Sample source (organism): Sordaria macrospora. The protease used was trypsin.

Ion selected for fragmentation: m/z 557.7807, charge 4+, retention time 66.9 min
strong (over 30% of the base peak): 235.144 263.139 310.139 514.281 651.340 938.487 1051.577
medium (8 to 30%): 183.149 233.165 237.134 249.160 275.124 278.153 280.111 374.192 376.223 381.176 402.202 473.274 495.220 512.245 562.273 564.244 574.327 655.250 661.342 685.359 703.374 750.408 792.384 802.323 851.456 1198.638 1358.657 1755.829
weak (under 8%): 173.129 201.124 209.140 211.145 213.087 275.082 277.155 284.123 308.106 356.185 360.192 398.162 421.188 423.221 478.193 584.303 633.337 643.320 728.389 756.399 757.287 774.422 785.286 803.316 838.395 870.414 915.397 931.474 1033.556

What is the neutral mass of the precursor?
Take the m/z, subtract 1.00728, multiply what remains by 4, and you get 2227.094 Da.

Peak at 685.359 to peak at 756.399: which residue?
A gap of 71.040 fits alanine (A), residue mass 71.037.

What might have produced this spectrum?
1. VYLPPDANC(cam)FLSTVHHVMK (confident)

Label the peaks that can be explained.
y_2 278.15 | y_4 514.28 | y_5 651.34 | y_6 750.41 | y_7 851.46 | y_8 938.49 | y_9 1051.58 | y_10 1198.64 | y_11 1358.66 | y_15 1755.83 | b_2 263.14 | b_3 376.22 | b_4 473.27 | b_6 685.36 | b_7 756.40 | y_3-NH3 360.19 | y_9-H2O 1033.56 | a_2 235.14 | internal-LS-CO 173.13 | internal-LP-CO 183.15 | internal-LS 201.12 | internal-VH-CO 209.14 | internal-LP 211.15 | internal-PD 213.09 | internal-VH 237.13 | internal-YL-CO 249.16 | internal-NC(cam) 275.08 | internal-HH 275.12 | internal-YL 277.16 | internal-C(cam)F-CO 280.11 | internal-PDA 284.12 | internal-C(cam)F 308.11 | internal-PPD 310.14 | internal-VHH 374.19 | internal-PPDA 381.18 | internal-C(cam)FL 421.19 | internal-LPPD 423.22 | internal-PPDAN 495.22 | internal-PPDANC(cam) 655.25